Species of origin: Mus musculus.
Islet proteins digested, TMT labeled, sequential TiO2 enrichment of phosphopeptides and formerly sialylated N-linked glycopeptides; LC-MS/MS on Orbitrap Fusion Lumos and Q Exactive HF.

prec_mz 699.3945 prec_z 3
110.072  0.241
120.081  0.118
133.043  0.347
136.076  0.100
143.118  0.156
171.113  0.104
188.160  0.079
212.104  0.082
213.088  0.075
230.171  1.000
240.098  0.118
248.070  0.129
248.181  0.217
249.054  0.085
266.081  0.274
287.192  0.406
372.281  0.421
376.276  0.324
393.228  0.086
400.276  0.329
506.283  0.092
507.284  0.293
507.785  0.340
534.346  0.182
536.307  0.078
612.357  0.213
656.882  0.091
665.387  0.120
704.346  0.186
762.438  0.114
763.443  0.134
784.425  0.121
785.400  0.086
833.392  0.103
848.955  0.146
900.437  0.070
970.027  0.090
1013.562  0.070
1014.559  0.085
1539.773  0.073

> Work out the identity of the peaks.
376.28 is y1 +K[TMT6plex], 536.31 is y2 +C[Carbamidomethyl], 784.43 is y4 +FT, 848.96 is y10^2+, 287.19 is b1 +[TMT6plex]-G, 400.28 is b2 +I, 612.36 is b4 +PD, 656.88 is b8^2+, 372.28 is a2, 120.08 is F immonium, 133.04 is C(cam) immonium, 230.17 is whole tag

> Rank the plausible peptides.
[TMT6plex]-GIPDQ[Deamidated]K[TMT6plex]VN[Deamidated]FTC[Carbamidomethyl]K[TMT6plex]
Certainty: very strong
Also possible: n/a

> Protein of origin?
Tyrosine-protein phosphatase non-receptor type substrate 1 (Sirpa, P97797), residues 161 to 172.

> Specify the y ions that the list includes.
y1, y2, y4 and y10.